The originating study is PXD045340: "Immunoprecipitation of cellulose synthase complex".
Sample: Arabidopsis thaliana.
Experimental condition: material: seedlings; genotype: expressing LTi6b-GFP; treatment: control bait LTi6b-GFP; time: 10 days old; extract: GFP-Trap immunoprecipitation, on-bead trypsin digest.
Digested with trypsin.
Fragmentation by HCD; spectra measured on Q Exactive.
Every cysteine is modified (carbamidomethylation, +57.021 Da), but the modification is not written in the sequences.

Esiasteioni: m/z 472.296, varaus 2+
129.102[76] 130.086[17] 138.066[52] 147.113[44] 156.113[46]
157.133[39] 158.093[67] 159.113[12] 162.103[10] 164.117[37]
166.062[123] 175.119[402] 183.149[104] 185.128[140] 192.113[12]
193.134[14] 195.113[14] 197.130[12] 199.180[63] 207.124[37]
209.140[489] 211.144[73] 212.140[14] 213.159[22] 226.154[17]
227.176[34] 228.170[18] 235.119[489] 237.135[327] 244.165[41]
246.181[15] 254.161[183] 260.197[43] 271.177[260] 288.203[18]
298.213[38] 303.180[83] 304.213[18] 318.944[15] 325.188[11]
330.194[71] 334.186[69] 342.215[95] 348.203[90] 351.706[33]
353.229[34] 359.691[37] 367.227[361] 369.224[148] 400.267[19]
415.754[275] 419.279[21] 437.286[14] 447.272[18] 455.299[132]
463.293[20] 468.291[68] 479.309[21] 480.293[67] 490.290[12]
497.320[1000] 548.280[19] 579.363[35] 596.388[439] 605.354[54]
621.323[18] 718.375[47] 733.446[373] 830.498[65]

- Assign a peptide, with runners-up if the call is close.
  LPHVPRPK
ID confidence: 99%

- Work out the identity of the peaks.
  y1 147.113, y2 244.165, y3 400.267, y4 497.320, y5 596.388, y6 733.446, y6(2+) 367.227, y7 830.498, y7(2+) 415.754, b2 211.144, b3 348.203, b4 447.272, y1-H2O 129.102, y1-NH3 130.086, y2-H2O 226.154, y4-H2O 479.309, y4-NH3 480.293, y5-NH3 579.363, b2-H2O 193.134, b3-H2O 330.194, a2 183.149, a4 419.279, precursor-H2O(2+) 463.293, VP internal 197.130, PH-CO internal 207.124, HV-CO internal 209.140, PH internal 235.119, HV internal 237.135, PR internal 254.161, PHV internal 334.186, VPR internal 353.229, HVPR internal 490.290

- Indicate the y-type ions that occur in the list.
  y1, y2, y3, y4, y5, y6 and y7.

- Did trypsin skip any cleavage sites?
  No.

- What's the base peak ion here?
  The peak at m/z 497.320 is assigned to y4, which represents the last 4 residues (PRPK), charge 1+.